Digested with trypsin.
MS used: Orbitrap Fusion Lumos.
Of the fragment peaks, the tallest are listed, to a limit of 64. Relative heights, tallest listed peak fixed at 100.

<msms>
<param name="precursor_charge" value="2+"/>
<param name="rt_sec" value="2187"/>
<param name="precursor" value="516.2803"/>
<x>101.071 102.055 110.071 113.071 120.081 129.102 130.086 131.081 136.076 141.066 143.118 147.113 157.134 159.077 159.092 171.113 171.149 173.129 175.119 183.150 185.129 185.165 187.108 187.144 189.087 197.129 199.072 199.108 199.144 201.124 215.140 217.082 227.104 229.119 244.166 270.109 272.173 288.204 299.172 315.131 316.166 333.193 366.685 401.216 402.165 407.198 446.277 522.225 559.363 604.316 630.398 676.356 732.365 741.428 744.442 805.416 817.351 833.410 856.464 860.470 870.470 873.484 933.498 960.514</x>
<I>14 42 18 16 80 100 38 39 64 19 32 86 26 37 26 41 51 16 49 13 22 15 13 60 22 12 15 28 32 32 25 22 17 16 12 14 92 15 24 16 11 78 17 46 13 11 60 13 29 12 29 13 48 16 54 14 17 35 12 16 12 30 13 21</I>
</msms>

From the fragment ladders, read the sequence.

From precursor m/z 516.2803 and charge 2+, the neutral mass comes to 1030.546 Da.

y ladder (C-terminus first), start = water + proton (19.018):
y1 147.113: +128.095 = K
y2 333.193: +186.080 = W
y3 446.277: +113.084 = L/I
y4 559.363: +113.086 = L/I
y5 630.398: +71.035 = A
y6 744.442: +114.044 = N
y7 873.484: +129.042 = E
y8 960.514: +87.030 = S
MH+ exceeds the last y ion by 71.04, corresponding to A

In the b series, reading runs from the N-terminus and begins at a proton (1.007):
b2 159.077: +158.070 = a gap that fits A + S, or G + T (order open)
b4 402.165: +243.088 = a gap that fits D + Q, or E + N, or G + W (order open)

matched_peptide = ASENAILWK; calculated_mass = 1030.545 Da. The masses do not tell L from I, so that choice is not read from the ladders.

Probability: 99%
Peak labels: 129.102 (y1-H2O), 147.113 (y1), 333.193 (y2), 446.277 (y3), 744.442 (y6), 102.055 (E immonium), 131.081 (a2), 130.086 (y1-NH3), 159.077 (b2), 873.484 (y7), 559.363 (y4), 630.398 (y5), 159.092 (W immonium), 299.172 (int(NAI)), 960.514 (y8), 141.066 (b2-H2O), 315.131 (int(ENA)), 270.109 (b3-H2O), 402.165 (b4), 856.464 (y7-NH3), 316.166 (y2-NH3)